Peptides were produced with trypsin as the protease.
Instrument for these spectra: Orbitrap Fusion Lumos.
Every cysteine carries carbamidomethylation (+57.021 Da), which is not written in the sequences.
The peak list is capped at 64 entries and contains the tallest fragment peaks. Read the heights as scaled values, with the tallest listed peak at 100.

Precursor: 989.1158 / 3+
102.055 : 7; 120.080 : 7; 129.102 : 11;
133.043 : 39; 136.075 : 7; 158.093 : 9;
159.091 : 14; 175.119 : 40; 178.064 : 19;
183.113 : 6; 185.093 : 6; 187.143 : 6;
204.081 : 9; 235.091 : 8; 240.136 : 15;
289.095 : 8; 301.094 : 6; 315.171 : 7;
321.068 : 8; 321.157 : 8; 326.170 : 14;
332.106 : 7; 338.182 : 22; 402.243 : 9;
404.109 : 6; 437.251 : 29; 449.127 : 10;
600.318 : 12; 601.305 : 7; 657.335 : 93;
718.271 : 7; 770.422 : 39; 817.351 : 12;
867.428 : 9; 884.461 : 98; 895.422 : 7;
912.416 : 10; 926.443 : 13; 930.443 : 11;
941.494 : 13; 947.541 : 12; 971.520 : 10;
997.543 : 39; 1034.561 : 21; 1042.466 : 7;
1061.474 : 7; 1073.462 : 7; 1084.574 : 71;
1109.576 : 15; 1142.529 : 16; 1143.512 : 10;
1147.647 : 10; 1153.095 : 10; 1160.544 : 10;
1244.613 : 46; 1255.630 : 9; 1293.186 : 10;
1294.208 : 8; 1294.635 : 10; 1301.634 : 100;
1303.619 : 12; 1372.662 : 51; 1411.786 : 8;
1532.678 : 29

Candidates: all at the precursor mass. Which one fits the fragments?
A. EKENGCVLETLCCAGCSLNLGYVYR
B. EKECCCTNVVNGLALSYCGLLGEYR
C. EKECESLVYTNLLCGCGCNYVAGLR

A: EKENGCVLETLCCAGCSLNLGYVYR.

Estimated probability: 0.99
Ions assigned:
1301.634	y11
884.461	y7
657.335	y5
1084.574	y9
1372.662	y12
1244.613	y10
175.119	y1
770.422	y6
133.043	immonium C(cam)
997.543	y8
1532.678	y13
437.251	y3
338.182	y2
1142.529	b10-H2O
240.136	b2-H2O
600.318	y4
817.351	b7
930.443	b8
912.416	b8-H2O
1143.512	b10-NH3
449.127	CCAG internal
1160.544	b10
867.428	y7-NH3
158.093	y1-NH3
321.157	y2-NH3
321.068	CC internal
289.095	CAG internal
1042.466	b9-NH3
102.055	a1
718.271	b6
136.075	immonium Y
185.093	b3-H2O(2+)